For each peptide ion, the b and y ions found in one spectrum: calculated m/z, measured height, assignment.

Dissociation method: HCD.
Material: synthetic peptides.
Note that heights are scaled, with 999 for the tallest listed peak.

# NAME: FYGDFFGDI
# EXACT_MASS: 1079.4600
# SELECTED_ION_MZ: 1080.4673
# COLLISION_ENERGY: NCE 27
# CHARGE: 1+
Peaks
pk 304.150 90 <y(3)>
pk 311.139 290 <b(2)>
pk 368.160 110 <b(3)>
pk 451.219 320 <y(4)>
pk 483.187 999 <b(4)>
pk 598.287 190 <y(5)>
pk 630.256 629 <b(5)>
pk 770.336 120 <y(7)>
pk 777.324 330 <b(6)>
pk 834.346 100 <b(7)>
pk 949.373 280 <b(8)>

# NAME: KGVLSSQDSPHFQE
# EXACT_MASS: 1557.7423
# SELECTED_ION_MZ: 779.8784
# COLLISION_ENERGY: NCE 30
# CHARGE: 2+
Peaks
pk 148.060 14 <y(1)>
pk 186.124 58 <b(2)>
pk 285.192 203 <b(3)>
pk 398.276 304 <b(4)>
pk 423.187 159 <y(3)>
pk 451.733 43 <b(9)²⁺>
pk 485.308 101 <b(5)>
pk 560.246 203 <y(4)>
pk 568.788 999 <b(11)²⁺>
pk 572.340 43 <b(6)>
pk 642.323 348 <b(12)²⁺>
pk 657.299 348 <y(5)>
pk 700.399 58 <b(7)>
pk 706.352 521 <b(13)²⁺>
pk 744.331 174 <y(6)>
pk 815.426 246 <b(8)>
pk 859.358 72 <y(7)>
pk 902.458 261 <b(9)>
pk 987.417 29 <y(8)>
pk 999.511 72 <b(10)>
pk 1074.449 130 <y(9)>
pk 1136.569 232 <b(11)>
pk 1161.481 232 <y(10)>
pk 1274.565 101 <y(11)>
pk 1283.638 116 <b(12)>
pk 1430.655 58 <y(13)>

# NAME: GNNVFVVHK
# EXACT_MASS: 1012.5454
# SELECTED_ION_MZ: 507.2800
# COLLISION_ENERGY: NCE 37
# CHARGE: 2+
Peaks
pk 147.113 140 <y(1)>
pk 172.072 629 <b(2)>
pk 284.172 999 <y(2)>
pk 286.115 410 <b(3)>
pk 315.192 10 <y(5)²⁺>
pk 383.240 400 <y(3)>
pk 385.183 80 <b(4)>
pk 482.309 340 <y(4)>
pk 629.377 819 <y(5)>
pk 631.320 10 <b(6)>
pk 728.445 180 <y(6)>
pk 842.488 100 <y(7)>

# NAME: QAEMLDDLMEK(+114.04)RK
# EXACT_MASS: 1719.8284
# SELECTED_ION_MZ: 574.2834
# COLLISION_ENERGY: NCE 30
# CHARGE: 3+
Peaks
pk 147.113 60 <y(1)>
pk 200.103 60 <b(2)>
pk 273.180 40 <y(3)²⁺>
pk 303.214 40 <y(2)>
pk 329.146 40 <b(3)>
pk 337.701 30 <y(4)²⁺>
pk 403.221 90 <y(5)²⁺>
pk 459.763 360 <y(6)²⁺>
pk 517.277 340 <y(7)²⁺>
pk 545.352 120 <y(3)>
pk 574.790 979 <y(8)²⁺>
pk 631.332 999 <y(9)²⁺>
pk 674.394 260 <y(4)>
pk 696.852 529 <y(10)²⁺>
pk 761.374 360 <y(11)²⁺>
pk 787.869 30 <b(12)²⁺>
pk 796.892 110 <y(12)²⁺>
pk 805.435 270 <y(5)>
pk 918.519 60 <y(6)>
pk 1033.546 60 <y(7)>
pk 1148.573 80 <y(8)>
pk 1261.657 20 <y(9)>

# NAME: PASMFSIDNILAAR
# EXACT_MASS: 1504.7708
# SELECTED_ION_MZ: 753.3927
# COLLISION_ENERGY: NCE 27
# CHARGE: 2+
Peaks
pk 169.097 320 <b(2)>
pk 175.119 80 <y(1)>
pk 246.156 70 <y(2)>
pk 256.129 400 <b(3)>
pk 317.193 150 <y(3)>
pk 387.170 240 <b(4)>
pk 430.277 120 <y(4)>
pk 534.238 220 <b(5)>
pk 543.361 40 <y(5)>
pk 560.311 50 <y(10)²⁺>
pk 621.270 100 <b(6)>
pk 625.832 20 <y(11)²⁺>
pk 657.404 170 <y(6)>
pk 734.354 20 <b(7)>
pk 772.431 470 <y(7)>
pk 849.381 50 <b(8)>
pk 885.515 300 <y(8)>
pk 963.424 10 <b(9)>
pk 972.547 999 <y(9)>
pk 1076.508 50 <b(10)>
pk 1119.616 779 <y(10)>
pk 1189.592 20 <b(11)>
pk 1250.656 230 <y(11)>
pk 1331.666 20 <b(13)>
pk 1337.688 549 <y(12)>
pk 1408.725 140 <y(13)>

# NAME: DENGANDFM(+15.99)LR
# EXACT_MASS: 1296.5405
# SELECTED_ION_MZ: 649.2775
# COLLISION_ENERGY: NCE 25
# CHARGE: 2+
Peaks
pk 175.119 220 <y(1)>
pk 245.077 549 <b(2)>
pk 288.203 210 <y(2)>
pk 359.120 170 <b(3)>
pk 406.192 30 <y(6)²⁺>
pk 416.141 190 <b(4)>
pk 435.238 230 <y(3)>
pk 441.711 20 <y(7)²⁺>
pk 470.221 40 <y(8)²⁺>
pk 487.178 140 <b(5)>
pk 527.243 470 <y(9)²⁺>
pk 582.307 370 <y(4)>
pk 591.764 20 <y(10)²⁺>
pk 601.221 20 <b(6)>
pk 697.334 430 <y(5)>
pk 716.248 30 <b(7)>
pk 811.377 999 <y(6)>
pk 882.414 280 <y(7)>
pk 939.435 539 <y(8)>
pk 1053.478 280 <y(9)>

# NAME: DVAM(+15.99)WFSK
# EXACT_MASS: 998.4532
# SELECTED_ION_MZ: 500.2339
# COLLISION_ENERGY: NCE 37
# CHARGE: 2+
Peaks
pk 147.113 438 <y(1)>
pk 215.103 890 <b(2)>
pk 234.145 999 <y(2)>
pk 286.140 205 <b(3)>
pk 357.668 14 <y(5)²⁺>
pk 381.213 876 <y(3)>
pk 433.175 27 <b(4)>
pk 567.293 835 <y(4)>
pk 714.328 260 <y(5)>
pk 785.365 739 <y(6)>

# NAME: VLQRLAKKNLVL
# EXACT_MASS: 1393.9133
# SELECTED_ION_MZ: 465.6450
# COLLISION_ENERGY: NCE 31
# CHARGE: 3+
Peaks
pk 132.102 210 <y(1)>
pk 213.160 100 <b(2)>
pk 231.170 50 <y(2)>
pk 249.163 20 <b(4)²⁺>
pk 469.319 30 <b(8)²⁺>
pk 497.319 20 <b(4)>
pk 526.340 559 <b(9)²⁺>
pk 582.882 999 <b(10)²⁺>
pk 586.392 20 <y(5)>
pk 591.888 360 <y(10)²⁺>
pk 610.404 40 <b(5)>
pk 632.417 360 <b(11)²⁺>
pk 648.430 370 <y(11)²⁺>
pk 681.441 40 <b(6)>
pk 714.487 20 <y(6)>
pk 809.536 40 <b(7)>
pk 1051.673 10 <b(9)>

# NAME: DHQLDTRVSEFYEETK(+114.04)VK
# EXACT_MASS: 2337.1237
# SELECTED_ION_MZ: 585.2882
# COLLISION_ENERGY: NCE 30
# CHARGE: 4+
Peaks
pk 147.113 140 <y(1)>
pk 197.127 50 <y(4)³⁺>
pk 246.181 110 <y(2)>
pk 253.093 290 <b(2)>
pk 381.152 100 <b(3)>
pk 483.244 40 <b(8)²⁺>
pk 488.319 210 <y(3)>
pk 494.236 60 <b(4)>
pk 505.761 30 <y(7)²⁺>
pk 526.760 80 <b(9)²⁺>
pk 589.367 410 <y(4)>
pk 591.281 999 <b(10)²⁺>
pk 609.263 140 <b(5)>
pk 664.815 999 <b(11)²⁺>
pk 718.409 450 <y(5)>
pk 746.347 190 <b(12)²⁺>
pk 810.868 180 <b(13)²⁺>
pk 847.452 300 <y(6)>
pk 875.389 50 <b(14)²⁺>
pk 1010.515 40 <y(7)>
pk 1181.555 100 <b(10)>
pk 1328.623 40 <b(11)>

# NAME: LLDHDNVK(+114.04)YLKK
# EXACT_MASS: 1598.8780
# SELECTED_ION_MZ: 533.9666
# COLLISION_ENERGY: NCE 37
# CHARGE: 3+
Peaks
pk 147.113 849 <y(1)>
pk 227.175 240 <b(2)>
pk 275.208 949 <y(2)>
pk 388.292 539 <y(3)>
pk 525.272 140 <b(8)²⁺>
pk 551.355 999 <y(4)>
pk 594.288 330 <b(5)>
pk 629.849 659 <y(9)²⁺>
pk 687.362 559 <y(10)²⁺>
pk 708.331 659 <b(6)>
pk 743.904 330 <y(11)²⁺>
pk 793.493 619 <y(5)>
pk 807.400 689 <b(7)>
pk 892.561 170 <y(6)>
pk 1006.604 290 <y(7)>
pk 1121.631 769 <y(8)>

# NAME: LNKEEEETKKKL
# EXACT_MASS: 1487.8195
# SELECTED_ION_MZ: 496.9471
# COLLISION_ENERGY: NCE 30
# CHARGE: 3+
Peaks
pk 132.102 70 <y(1)>
pk 228.134 120 <b(2)>
pk 243.140 40 <b(4)²⁺>
pk 260.197 130 <y(2)>
pk 309.221 170 <y(5)²⁺>
pk 373.742 60 <y(6)²⁺>
pk 388.292 50 <y(3)>
pk 438.263 50 <y(7)²⁺>
pk 485.272 200 <b(4)>
pk 502.785 60 <y(8)²⁺>
pk 516.387 40 <y(4)>
pk 567.306 210 <y(9)²⁺>
pk 614.314 80 <b(5)>
pk 615.322 90 <b(10)²⁺>
pk 617.434 70 <y(5)>
pk 631.354 729 <y(10)²⁺>
pk 679.370 170 <b(11)²⁺>
pk 688.375 999 <y(11)²⁺>
pk 743.357 60 <b(6)>
pk 1133.605 40 <y(9)>

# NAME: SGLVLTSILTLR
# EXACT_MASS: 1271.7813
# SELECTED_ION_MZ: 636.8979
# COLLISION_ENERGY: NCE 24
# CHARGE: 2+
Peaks
pk 175.119 40 <y(1)>
pk 258.145 599 <b(3)>
pk 288.203 40 <y(2)>
pk 357.213 470 <b(4)>
pk 389.251 150 <y(3)>
pk 458.795 10 <y(8)²⁺>
pk 470.297 230 <b(5)>
pk 502.335 180 <y(4)>
pk 508.329 30 <y(9)²⁺>
pk 564.871 20 <y(10)²⁺>
pk 571.345 90 <b(6)>
pk 615.419 130 <y(5)>
pk 658.377 20 <b(7)>
pk 702.451 390 <y(6)>
pk 771.461 20 <b(8)>
pk 803.499 949 <y(7)>
pk 884.545 30 <b(9)>
pk 916.583 999 <y(8)>
pk 1015.651 260 <y(9)>

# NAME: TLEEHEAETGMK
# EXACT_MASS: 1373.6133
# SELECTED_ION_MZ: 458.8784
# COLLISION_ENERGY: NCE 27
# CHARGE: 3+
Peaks
pk 147.113 133 <y(1)>
pk 215.139 233 <b(2)>
pk 278.153 44 <y(2)>
pk 305.645 11 <b(5)²⁺>
pk 335.175 44 <y(3)>
pk 436.222 144 <y(4)>
pk 451.705 477 <y(8)²⁺>
pk 516.227 189 <y(9)²⁺>
pk 565.265 67 <y(5)>
pk 580.748 999 <y(10)²⁺>
pk 636.302 222 <y(6)>
pk 637.290 688 <y(11)²⁺>
pk 765.345 244 <y(7)>
pk 902.404 100 <y(8)>
pk 1031.446 33 <y(9)>

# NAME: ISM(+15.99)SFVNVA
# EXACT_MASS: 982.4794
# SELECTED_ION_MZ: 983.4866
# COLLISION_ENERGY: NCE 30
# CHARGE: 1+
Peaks
pk 201.123 333 <b(2)>
pk 348.159 666 <b(3)>
pk 435.191 454 <b(4)>
pk 582.259 605 <b(5)>
pk 681.328 999 <b(6)>
pk 795.371 863 <b(7)>
pk 894.439 666 <b(8)>